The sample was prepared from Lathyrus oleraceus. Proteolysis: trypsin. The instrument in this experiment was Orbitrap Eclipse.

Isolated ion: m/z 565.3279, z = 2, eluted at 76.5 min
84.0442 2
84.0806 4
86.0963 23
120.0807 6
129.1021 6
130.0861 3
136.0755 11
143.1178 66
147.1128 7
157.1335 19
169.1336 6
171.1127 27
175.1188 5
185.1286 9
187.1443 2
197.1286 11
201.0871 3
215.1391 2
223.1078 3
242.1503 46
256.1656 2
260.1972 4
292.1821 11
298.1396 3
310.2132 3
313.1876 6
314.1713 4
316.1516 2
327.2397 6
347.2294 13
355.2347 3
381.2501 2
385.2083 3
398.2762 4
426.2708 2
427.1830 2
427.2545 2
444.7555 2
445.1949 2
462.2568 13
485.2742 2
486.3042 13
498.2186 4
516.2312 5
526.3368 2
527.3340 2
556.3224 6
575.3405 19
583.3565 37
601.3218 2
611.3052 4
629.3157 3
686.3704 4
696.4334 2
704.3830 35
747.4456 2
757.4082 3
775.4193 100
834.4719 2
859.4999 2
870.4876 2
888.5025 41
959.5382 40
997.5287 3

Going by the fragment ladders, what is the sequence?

With m/z 565.3279 and charge 2+, the precursor has a neutral mass of 1128.641 Da.

Here is the y series, read from the C-terminus and starting from water plus a proton (19.018):
y1 147.1128: +128.0950 = K
y2 260.1972: +113.0844 = L/I
y3 347.2294: +87.0322 = S
y4 462.2568: +115.0274 = D
y5 575.3405: +113.0837 = L/I
y6 704.3830: +129.0425 = E
y7 775.4193: +71.0363 = A
y8 888.5025: +113.0832 = L/I
y9 959.5382: +71.0357 = A
MH+ exceeds the last y ion by 170.11, corresponding to a gap consistent with A + V, or G + L/I

b series, read from the N-terminus, starting from a proton (1.007):
b2 171.1127: +170.1054 = a gap consistent with A + V, or G + L/I
b3 242.1503: +71.0376 = A
b4 355.2347: +113.0844 = L/I
b5 426.2708: +71.0361 = A

So far the sequence reads [170.1054 Da]ALAELDSLK, with masses in place of the unread parts. L = Leu or Ile.

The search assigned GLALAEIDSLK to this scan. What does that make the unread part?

GL weighs 170.106, for the gap of 170.1054.
The peptide's calculated mass is 1128.639 Da.

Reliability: 99%
What each peak is: {"y_1": 147.1128, "y_2": 260.1972, "y_3": 347.2294, "y_4": 462.2568, "y_5": 575.3405, "y_6": 704.3830, "y_7": 775.4193, "y_8": 888.5025, "y_8 2+": 444.7555, "y_9": 959.5382, "b_2": 171.1127, "b_3": 242.1503, "b_4": 355.2347, "b_5": 426.2708, "y_1-H2O": 129.1021, "y_1-NH3": 130.0861, "y_6-H2O": 686.3704, "y_7-H2O": 757.4082, "y_8-H2O": 870.4876, "a_2": 143.1178, "a_4": 327.2397, "a_5": 398.2762, "prec-H2O 2+": 556.3224, "LA-CO internal": 157.1335, "LA internal": 185.1286, "AE internal": 201.0871, "ALA internal": 256.1656, "IDS-H2O internal": 298.1396, "LAE internal": 314.1713, "IDS internal": 316.1516, "ALAE internal": 385.2083, "LAEI internal": 427.2545, "EIDS internal": 445.1949, "imm E-H2O": 84.0442, "imm K-NH3": 84.0806, "imm L/I": 86.0963}